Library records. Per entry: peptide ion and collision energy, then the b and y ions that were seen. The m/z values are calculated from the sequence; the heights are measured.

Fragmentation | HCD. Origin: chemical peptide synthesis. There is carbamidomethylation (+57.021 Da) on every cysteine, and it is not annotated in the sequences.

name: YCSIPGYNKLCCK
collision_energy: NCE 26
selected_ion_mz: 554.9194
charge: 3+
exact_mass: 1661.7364
mz: [307.143,324.101,411.133,467.174,521.744,570.270,580.258,626.812,670.328,708.353,750.344,822.396,1042.481,1139.534]
RelativeIntensity: [2,15,4,2,2,100,2,7,47,2,22,3,2,14]
label: ["y2","b2","b3","y3","y8++","y9++","y4","y10++","y11++","y5","y12++","y6","y8","y9"]

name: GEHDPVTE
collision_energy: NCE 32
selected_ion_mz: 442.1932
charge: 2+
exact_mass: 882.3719
mz: [148.060,187.071,220.082,249.108,324.130,368.667,439.157,536.210,635.278,736.326]
RelativeIntensity: [85,2,2,85,26,5,100,38,46,7]
label: ["y1","b2","b4++","y2","b3","b7++","b4","b5","b6","b7"]

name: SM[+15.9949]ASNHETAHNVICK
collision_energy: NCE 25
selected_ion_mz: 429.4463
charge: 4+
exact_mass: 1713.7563
mz: [147.113,235.075,306.112,307.143,322.626,361.482,385.703,399.496,403.533,420.228,432.519,441.547,470.558,471.745,473.190,494.237,519.296,536.266,541.720,543.249,598.741,604.796,633.339,648.275,661.817,705.333,770.398]
RelativeIntensity: [3,10,2,8,2,3,4,5,5,15,2,4,14,8,1,100,7,8,3,14,3,4,10,1,3,3,1]
label: ["y1","b2","b3","y2","b6++","b10+++","y6++","b11+++","y10+++","y3","b12+++","y11+++","y12+++","y8++","b9++","y13+++","y4","y9++","b10++","y14+++","b11++","y10++","y5","b12++","y11++","y12++","y6"]

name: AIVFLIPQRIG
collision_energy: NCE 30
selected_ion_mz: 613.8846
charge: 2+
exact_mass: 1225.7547
mz: [185.128,284.197,285.672,342.214,345.224,431.265,544.349,570.336,657.433,683.420,796.504,943.572,1042.641]
RelativeIntensity: [28,25,2,1,1,21,16,100,2,35,30,31,13]
label: ["b2","b3","y5++","y6++","y3","b4","b5","y5","b6","y6","y7","y8","y9"]

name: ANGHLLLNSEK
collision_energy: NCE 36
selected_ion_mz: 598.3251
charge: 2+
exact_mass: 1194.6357
mz: [147.113,186.087,243.109,276.155,363.187,380.168,477.230,493.252,505.785,562.807,590.314,606.336,703.398,719.420,816.483,833.463,920.495,953.541,1010.563]
RelativeIntensity: [69,20,5,19,49,54,42,48,19,13,69,42,100,22,91,9,5,15,15]
label: ["y1","b2","b3","y2","y3","b4","y4","b5","y9++","y10++","y5","b6","y6","b7","y7","b8","b9","y8","y9"]

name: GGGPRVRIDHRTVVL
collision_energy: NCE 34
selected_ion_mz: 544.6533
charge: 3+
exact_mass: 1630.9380
mz: [115.050,132.102,172.072,231.170,340.701,362.727,397.243,420.240,425.226,454.757,523.286,524.294,554.833,587.388,604.367,701.395,724.446,750.929,839.473,952.557]
RelativeIntensity: [3,10,2,5,7,1,1,2,2,100,3,1,1,2,3,2,39,6,2,1]
label: ["b2","y1","b3","y2","b7++","y6++","b8++","y7++","b5","b9++","b10++","b6","y9++","y5","y10++","b13++","y6","b14++","y7","y8"]

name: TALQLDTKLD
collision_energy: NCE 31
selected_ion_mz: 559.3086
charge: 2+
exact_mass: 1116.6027
mz: [134.045,173.092,247.129,286.176,375.224,414.235,416.724,473.266,476.271,527.319,591.298,642.346,704.383,743.393,832.441,871.488,945.525,984.572,1016.562]
RelativeIntensity: [8,100,17,37,19,35,12,16,36,7,46,5,95,6,40,6,36,4,4]
label: ["y1","b2","y2","b3","y3","b4","y7++","y8++","y4","b5","y5","b6","y6","b7","y7","b8","y8","b9","y9"]

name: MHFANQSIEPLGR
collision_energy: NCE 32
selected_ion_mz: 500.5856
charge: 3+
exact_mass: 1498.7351
mz: [175.119,221.642,232.140,269.107,301.131,345.224,365.160,408.677,416.175,442.277,487.212,571.320,601.255,684.404,729.314,771.436,816.346,929.430]
RelativeIntensity: [8,14,12,15,10,9,6,4,13,100,10,57,12,27,13,12,13,2]
label: ["y1","y4++","y2","b2","b5++","y3","b6++","b7++","b3","y4","b4","y5","b5","y6","b6","y7","b7","b8"]

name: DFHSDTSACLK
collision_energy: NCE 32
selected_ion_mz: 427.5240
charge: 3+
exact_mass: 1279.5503
mz: [147.113,260.197,263.103,289.652,301.614,352.138,400.162,420.228,487.194,491.265,509.735,578.297,602.221,679.344,703.268,790.300,794.371,881.403]
RelativeIntensity: [36,46,1,2,2,2,37,74,20,100,2,64,37,6,8,2,1,3]
label: ["y1","y2","b2","y5++","b5++","b6++","b3","y3","b4","y4","y9++","y5","b5","y6","b6","b7","y7","y8"]

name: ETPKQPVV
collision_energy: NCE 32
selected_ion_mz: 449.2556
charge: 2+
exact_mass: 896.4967
mz: [118.086,217.155,231.098,314.207,334.211,341.182,442.266,456.245,570.361,584.304,667.414,681.357,780.425]
RelativeIntensity: [71,22,49,43,65,6,20,8,12,63,100,8,6]
label: ["y1","y2","b2","y3","y6++","b6++","y4","b4","y5","b5","y6","b6","b7"]

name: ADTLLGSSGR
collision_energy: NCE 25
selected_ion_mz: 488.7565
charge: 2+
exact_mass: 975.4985
mz: [187.071,232.140,288.119,288.659,319.172,345.201,395.725,401.203,406.204,463.226,514.287,576.310,689.394,790.442]
RelativeIntensity: [6,1,24,1,4,1,3,17,10,100,8,70,11,5]
label: ["b2","y2","b3","y6++","y3","y7++","y8++","b4","y4","y5","b5","y6","y7","y8"]